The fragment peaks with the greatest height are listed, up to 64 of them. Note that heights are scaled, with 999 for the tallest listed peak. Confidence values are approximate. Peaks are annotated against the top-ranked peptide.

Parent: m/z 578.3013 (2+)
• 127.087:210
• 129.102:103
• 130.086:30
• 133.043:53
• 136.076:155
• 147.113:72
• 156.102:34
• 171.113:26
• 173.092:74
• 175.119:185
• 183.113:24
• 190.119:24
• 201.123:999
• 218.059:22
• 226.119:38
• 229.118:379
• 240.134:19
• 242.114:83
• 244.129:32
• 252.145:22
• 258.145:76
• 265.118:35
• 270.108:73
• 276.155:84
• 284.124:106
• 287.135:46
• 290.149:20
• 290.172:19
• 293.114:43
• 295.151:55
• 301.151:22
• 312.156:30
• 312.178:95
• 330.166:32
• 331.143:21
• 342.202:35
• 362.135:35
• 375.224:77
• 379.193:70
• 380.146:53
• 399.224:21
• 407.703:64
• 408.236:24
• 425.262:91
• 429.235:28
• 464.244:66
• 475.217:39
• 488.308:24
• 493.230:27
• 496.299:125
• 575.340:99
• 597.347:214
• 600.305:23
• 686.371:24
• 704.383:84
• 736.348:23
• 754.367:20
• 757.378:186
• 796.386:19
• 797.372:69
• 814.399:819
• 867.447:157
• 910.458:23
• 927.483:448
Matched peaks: 133.043 Imm-C(cam), 171.113 int(LG), 173.092 int(TA), 175.119 y1+, 201.123 a2+, 218.059 int(GC[+57.0215]), 229.118 b2+, 290.172 y5-H2O++, 295.151 y2-NH3+, 312.178 y2+, 331.143 int(LGC[+57.0215]), 342.202 b3+, 379.193 y6++, 399.224 b4+, 407.703 y7++, 408.236 y3-NH3+, 425.262 y3+, 464.244 y8++, 496.299 y4+, 597.347 y5+, 757.378 y6+, 796.386 y7-H2O+, 797.372 y7-NH3+, 814.399 y7+, 910.458 y8-NH3+, 927.483 y8+
Proposed peptide: DILGC[+57.0215]TALHR (99%)
Mass error: +1.2 ppm
Bond coverage: 8 of 9
Protein: Serine/threonine-protein phosphatase 6 regulatory ankyrin repeat subunit B (ANKRD44, Q8N8A2)
Protein positions: 700-709
Precursor neutral mass: 1154.588 Da
Stretches of unproven order: D1-I2

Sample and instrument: Derived from Homo sapiens. Conditions of this sample: clinical group: histologically normal; time: adult; material: monocytes; extract: basic reversed-phase peptide fractionation; method: basic reversed-phase fractionation, LTQ Orbitrap Elite; fraction: 11. The data were collected using HCD fragmentation.